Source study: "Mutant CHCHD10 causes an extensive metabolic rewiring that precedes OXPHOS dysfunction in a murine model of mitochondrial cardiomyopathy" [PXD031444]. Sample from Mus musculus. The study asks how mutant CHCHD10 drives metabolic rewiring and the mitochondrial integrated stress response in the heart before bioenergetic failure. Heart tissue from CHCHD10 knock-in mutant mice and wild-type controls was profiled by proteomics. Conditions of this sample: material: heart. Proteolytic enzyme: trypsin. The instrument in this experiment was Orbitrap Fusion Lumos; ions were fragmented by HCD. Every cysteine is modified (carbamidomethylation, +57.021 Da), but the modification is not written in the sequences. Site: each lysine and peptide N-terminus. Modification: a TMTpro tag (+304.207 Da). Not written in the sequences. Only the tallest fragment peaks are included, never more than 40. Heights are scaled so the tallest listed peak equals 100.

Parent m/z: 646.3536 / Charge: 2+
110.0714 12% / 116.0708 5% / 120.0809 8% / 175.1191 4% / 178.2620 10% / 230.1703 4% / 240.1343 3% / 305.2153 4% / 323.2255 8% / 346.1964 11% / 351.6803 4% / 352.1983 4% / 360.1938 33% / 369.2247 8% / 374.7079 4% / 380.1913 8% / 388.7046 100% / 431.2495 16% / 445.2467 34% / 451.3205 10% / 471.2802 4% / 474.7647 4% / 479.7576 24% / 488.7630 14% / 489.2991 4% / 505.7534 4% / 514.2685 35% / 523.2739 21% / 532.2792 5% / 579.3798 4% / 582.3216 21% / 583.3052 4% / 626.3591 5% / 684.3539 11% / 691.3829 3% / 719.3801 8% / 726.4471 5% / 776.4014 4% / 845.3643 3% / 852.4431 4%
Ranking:
1. YNHGLSSLP (99%)
Mass error: +2.6 ppm
Share of listed intensity explained: 55%
Species: Mus musculus
Fragment annotation:
b4++ 388.7046
b5++ 445.2467
b6-H2O++ 479.7576
b7-H2O++ 523.2739
b2 582.3216
b6++ 488.7630
imm H 110.0714
b4-NH3++ 380.1913
b3 719.3801
y1 116.0708
b7++ 532.2792
intact tag 305.2153
b4 776.4014
a3 691.3829